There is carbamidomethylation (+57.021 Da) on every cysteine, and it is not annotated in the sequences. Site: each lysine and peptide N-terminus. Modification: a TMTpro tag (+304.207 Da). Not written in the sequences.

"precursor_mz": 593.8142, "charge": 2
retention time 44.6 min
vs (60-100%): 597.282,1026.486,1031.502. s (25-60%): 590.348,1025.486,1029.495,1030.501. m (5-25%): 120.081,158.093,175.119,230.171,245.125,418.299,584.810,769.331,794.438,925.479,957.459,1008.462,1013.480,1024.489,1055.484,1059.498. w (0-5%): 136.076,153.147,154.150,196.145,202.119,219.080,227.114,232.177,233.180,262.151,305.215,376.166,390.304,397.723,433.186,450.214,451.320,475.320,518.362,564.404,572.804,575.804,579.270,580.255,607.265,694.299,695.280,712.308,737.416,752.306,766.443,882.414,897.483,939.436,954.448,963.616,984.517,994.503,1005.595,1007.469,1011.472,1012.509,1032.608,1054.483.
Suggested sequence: IGDFGMSR
Certainty: near certain
Elemental formula: C45[13C]7H84N12[15N]2O15S; Theoretical neutral mass: 1185.6137 Da; Mass error: +0.1 ppm; Explained intensity: 46%; Bond coverage: 7 of 7; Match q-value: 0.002; Stretches of unproven order: none
Explained peaks: y1 175.119; y2 262.151; y4 450.214; y5 597.282; y6 712.308; y7 769.331; b1 418.299; b2 475.320; b3 590.348; b4 737.416; b5 794.438; b6 925.479; b7 1012.509; y1-NH3 158.093; y2-NH3 245.125; y3-NH3 376.166; y4-NH3 433.186; y5-H2O 579.270; y5-NH3 580.255; y6-H2O 694.299; y6-NH3 695.280; y7-NH3 752.306; b7-H2O 994.503; a1 390.304; a5 766.443; a6 897.483; a7 984.517; parent-H2O++ 584.810; internal MS 219.080; immonium F 120.081; whole tag 305.215

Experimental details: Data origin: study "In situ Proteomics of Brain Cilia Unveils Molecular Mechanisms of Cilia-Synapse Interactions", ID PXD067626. Sample origin: Mus musculus. Sample details: extract: streptavidin-enriched biotinylated proteins; fraction: fraction 7. The sample was digested using trypsin. Fragmentation was carried out by HCD.